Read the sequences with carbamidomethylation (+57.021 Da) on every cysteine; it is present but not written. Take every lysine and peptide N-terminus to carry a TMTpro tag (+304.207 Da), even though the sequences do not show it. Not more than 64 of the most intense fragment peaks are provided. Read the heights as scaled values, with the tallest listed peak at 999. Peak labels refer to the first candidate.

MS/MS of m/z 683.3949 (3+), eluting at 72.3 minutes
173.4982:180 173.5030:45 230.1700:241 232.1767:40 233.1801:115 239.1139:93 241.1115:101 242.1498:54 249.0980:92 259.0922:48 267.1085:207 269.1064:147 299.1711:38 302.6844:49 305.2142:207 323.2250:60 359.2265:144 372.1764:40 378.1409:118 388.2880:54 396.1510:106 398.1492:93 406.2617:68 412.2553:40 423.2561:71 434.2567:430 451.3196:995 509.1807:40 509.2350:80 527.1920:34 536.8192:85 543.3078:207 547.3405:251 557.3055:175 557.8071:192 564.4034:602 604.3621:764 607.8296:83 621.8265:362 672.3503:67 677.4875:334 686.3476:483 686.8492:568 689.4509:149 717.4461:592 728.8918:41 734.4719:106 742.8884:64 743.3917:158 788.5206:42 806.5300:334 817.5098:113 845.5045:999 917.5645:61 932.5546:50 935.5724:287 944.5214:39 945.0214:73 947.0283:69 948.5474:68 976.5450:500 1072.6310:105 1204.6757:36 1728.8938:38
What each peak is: internal HE-CO at 239.11, internal MH-CO at 241.11, internal LQ at 242.15, internal HE-H2O at 249.10, internal EE at 259.09, internal HE at 267.11, internal MH at 269.11, internal GLQ at 299.17, tag ion at 305.21, internal EEL at 372.18, internal HEE-H2O at 378.14, internal HEE at 396.15, internal MHE at 398.15, a1 at 406.26, internal IGLQ at 412.26, b1 at 434.26, y1 at 451.32, internal HEEL at 509.24, internal MHEE at 527.19, y6 2+ at 536.82, b2 at 547.34, b7 2+ at 557.31, b7 2+ isotope at 557.81, y2 at 564.40, b3 at 604.36, b8 2+ at 621.83, y3 at 677.49, b9 2+ at 686.35, b9 2+ isotope at 686.85, a4 at 689.45, b4 at 717.45, b10 2+ at 742.89, y4-H2O at 788.52, y4 at 806.53, a5 at 817.51, b5 at 845.50, y5-H2O at 917.56, y5 at 935.57, a6 at 948.55, b6 at 976.55, y6 at 1072.63
Candidates, best first: {"EIGLQMHEELLK": "99%"}
Theoretical neutral mass: 2047.1633 Da | Precursor error: -0.2 ppm | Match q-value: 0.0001 | Protein's organism: Rattus norvegicus | Precursor neutral mass: 2047.163 Da

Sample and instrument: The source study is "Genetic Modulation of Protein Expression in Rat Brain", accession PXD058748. The biological source of the sample is Rattus norvegicus. Cleaved with trypsin. Acquisition details: instrument Orbitrap Fusion, fragmentation HCD.